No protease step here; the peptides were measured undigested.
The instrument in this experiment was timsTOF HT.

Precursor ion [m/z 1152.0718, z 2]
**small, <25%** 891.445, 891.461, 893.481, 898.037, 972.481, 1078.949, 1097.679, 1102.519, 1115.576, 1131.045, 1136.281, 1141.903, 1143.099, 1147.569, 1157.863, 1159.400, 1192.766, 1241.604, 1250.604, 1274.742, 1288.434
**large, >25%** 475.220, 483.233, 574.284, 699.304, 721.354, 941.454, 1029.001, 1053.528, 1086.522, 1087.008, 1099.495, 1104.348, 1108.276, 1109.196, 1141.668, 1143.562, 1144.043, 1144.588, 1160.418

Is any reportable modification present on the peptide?
The answer is no.

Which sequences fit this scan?
NRPDSELQLSTGNGLFVNNDL [99%]

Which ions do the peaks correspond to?
475.220 = y4 | 574.284 = y5 | 721.354 = y6 | 891.461 = y8 | 1250.604 = y12 | 483.233 = b4 | 699.304 = b6 | 1053.528 = b9 | 1241.604 = b11 | 1029.001 = b19^2 | 1086.522 = b20^2 | 1143.562 = precursor-NH3^2

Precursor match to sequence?
The error is +4.4 ppm, given a calculated m/z of 1152.0668.

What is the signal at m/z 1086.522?
mz=1086.522; ion=b20^2; description=the first 20 residues (NRPDSELQLSTGNGLFVNND), charge 2+